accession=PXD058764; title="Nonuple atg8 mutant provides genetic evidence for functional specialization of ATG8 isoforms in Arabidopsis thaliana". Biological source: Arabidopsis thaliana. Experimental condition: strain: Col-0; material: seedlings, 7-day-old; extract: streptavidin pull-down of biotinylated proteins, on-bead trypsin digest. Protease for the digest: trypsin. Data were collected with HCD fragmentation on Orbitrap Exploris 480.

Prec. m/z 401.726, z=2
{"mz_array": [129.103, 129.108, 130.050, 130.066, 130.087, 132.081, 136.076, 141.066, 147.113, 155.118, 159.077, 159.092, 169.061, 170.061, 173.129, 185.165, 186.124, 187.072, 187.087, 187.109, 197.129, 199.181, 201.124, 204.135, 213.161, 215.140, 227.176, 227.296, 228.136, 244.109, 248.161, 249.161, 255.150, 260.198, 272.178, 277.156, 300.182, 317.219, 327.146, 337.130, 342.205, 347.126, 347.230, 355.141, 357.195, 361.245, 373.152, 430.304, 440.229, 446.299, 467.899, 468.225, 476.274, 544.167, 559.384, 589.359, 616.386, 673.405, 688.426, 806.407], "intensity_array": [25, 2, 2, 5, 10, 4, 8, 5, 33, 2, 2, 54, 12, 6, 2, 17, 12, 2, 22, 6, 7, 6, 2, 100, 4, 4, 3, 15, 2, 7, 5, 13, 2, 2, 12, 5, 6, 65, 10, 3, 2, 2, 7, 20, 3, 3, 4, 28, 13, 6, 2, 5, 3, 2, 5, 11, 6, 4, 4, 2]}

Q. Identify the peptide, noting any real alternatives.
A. EGWIIGK, 0.99

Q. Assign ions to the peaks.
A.
204.135  y2+
317.219  y3+
159.092  Imm-W
147.113  y1+
430.304  y4+
129.103  y1-H2O+
355.141  b3-H2O+
169.061  b2-H2O+
186.124  y2-H2O+
130.087  y1-NH3+
244.109  int(GW)
616.386  y5+
300.182  y5-NH3++
199.181  int(II-CO)
187.109  y2-NH3+
468.225  b4-H2O+
673.405  y6+
373.152  b3+
357.195  int(GWI)
227.176  int(II)
159.077  a2+
187.072  b2+

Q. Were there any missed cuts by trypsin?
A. Zero missed sites.